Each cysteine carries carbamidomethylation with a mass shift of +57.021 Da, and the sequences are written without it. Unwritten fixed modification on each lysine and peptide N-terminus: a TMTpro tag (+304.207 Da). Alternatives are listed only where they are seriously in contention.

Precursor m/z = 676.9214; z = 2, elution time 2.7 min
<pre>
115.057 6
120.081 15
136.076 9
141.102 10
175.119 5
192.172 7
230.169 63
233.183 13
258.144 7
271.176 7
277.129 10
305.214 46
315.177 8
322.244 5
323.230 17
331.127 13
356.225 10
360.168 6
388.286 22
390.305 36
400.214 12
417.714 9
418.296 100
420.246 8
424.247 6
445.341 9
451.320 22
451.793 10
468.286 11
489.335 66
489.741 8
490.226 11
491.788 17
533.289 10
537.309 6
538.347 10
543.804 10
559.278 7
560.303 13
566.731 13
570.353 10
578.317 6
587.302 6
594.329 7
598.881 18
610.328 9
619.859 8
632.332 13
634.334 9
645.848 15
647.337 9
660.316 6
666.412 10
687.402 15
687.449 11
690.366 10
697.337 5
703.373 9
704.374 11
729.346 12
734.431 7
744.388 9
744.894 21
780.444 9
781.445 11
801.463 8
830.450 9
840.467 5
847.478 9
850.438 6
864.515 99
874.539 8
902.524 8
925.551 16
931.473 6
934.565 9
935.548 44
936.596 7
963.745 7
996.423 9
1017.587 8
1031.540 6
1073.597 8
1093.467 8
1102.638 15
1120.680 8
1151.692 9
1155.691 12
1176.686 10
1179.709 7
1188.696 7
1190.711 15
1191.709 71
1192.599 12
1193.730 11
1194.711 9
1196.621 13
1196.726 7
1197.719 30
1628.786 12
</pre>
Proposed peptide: LAPTSQK (prob. 0.55); anything else (prob. 0.45)
Fragment matches: y1 451.320; y3 666.412; y5 864.515; y6 935.548; y6^2 468.286; b1 418.296; b2 489.335; b4 687.449; b6 902.524; y5-NH3 847.478; y5-NH3^2 424.247; a1 390.305; whole tag 305.214

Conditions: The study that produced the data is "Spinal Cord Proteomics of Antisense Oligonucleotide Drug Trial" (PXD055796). Derived from Homo sapiens. The sample: run type: fraction series; material: spinal cord tissue; extract: high-pH reversed-phase peptide fraction; fraction: 23. Proteolytic enzyme: trypsin. Fragmentation: HCD; instrument: Orbitrap Astral.